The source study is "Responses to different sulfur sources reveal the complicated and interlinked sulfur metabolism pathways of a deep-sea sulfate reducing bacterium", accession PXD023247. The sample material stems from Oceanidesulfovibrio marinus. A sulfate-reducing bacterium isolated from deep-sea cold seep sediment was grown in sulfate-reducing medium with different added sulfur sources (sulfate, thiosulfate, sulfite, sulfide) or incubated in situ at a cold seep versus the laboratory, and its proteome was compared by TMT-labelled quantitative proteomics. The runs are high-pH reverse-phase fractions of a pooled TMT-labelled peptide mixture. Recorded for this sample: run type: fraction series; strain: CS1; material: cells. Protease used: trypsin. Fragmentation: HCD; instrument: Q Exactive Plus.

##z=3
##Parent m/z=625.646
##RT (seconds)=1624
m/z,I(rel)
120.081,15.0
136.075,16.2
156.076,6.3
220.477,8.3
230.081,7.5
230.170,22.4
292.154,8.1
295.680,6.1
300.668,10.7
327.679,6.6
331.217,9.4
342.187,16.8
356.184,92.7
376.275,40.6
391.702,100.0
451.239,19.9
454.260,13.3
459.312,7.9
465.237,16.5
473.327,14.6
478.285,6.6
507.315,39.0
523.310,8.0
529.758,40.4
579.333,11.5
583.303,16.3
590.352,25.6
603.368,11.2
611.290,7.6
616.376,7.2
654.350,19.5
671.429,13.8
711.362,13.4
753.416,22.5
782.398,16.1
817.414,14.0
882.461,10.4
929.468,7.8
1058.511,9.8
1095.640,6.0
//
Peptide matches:
* [+229.1629]-SHEQAFEYM[+15.9949]MK[+229.1629]: 60%
* [+229.1629]-SHEQAFEYMM[+15.9949]K[+229.1629]: 40%
Localization is not certain.
Source protein: Enolase (eno, A0A6P1ZJP1); Protein positions: 214-224; Precursor neutral mass: 1873.916 Da
Interpreted peaks, taking the likeliest candidate: 120.081 [imm(F)], 136.075 [imm(Y)], 230.170 [intact tag], 292.154 [b3++], 295.680 [y3-CH4SO++], 327.679 [y3++], 356.184 [b4++], 376.275 [y1], 391.702 [b5++], 454.260 [b2], 465.237 [b6++], 507.315 [y2], 529.758 [b7++], 583.303 [b3], 590.352 [y3-CH4SO], 611.290 [b8++], 654.350 [y3], 711.362 [b4], 753.416 [y4-CH4SO], 782.398 [b5], 817.414 [y4], 882.461 [y5-CH4SO], 929.468 [b6], 1058.511 [b7]